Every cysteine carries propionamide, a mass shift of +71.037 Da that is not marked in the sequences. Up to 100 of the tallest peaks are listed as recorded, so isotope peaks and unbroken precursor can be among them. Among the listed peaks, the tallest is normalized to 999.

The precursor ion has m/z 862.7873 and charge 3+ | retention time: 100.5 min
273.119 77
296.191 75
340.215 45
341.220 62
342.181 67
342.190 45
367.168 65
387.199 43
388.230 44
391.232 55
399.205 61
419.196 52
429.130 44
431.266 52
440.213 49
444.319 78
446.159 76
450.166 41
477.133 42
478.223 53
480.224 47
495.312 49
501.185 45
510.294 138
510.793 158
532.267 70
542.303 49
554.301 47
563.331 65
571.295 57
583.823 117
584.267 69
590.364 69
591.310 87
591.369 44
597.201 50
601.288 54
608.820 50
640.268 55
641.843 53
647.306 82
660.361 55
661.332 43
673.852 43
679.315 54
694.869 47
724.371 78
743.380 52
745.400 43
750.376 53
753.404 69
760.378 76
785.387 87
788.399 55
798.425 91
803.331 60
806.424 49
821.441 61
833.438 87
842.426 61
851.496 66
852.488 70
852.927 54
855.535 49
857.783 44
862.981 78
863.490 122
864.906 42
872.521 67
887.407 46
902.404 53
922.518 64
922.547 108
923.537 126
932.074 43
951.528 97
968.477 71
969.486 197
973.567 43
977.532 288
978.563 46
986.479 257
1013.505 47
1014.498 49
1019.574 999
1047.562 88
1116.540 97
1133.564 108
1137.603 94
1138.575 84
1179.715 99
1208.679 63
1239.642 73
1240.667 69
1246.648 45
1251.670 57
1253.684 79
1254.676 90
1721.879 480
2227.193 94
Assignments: 851.496 y7+, 922.518 y8+ +A, 1019.574 y9+ +P, 510.294 y9++, 583.823 y10++ +F, 1253.684 y11+ +S, 273.119 b4+, 601.288 b7+ +LSQ, 887.407 b10+ +SQA, 986.479 b11+ +V, 1133.564 b12+ +F, 1246.648 b13+ +L, 584.267 b7-NH3+, 968.477 b11-H2O+, 1116.540 b12-NH3+, 431.266 internal AVFL, 647.306 internal PAVYSE, 510.793 y9++ isotope
Call: GSGALSQSQAVFLSSFPAVYSELLK
Conf.: 90%
Mods: none | Precursor error: +0.9 ppm | Cleavages seen: 11 of 24 | Species: Homo sapiens | Observed mass: 2585.340 Da | Residues whose order the peaks leave open: G1-A4, L5-Q7, S8-A10, V19-K25

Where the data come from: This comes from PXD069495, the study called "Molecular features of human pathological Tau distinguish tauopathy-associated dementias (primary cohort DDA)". The sample under study is from Homo sapiens. Recorded for this sample: material: cerebral cortex; clinical group: Alzheimer disease; extract: sarkosyl-insoluble fraction. Proteins were digested with trypsin. The mass spectrometer was timsTOF Pro.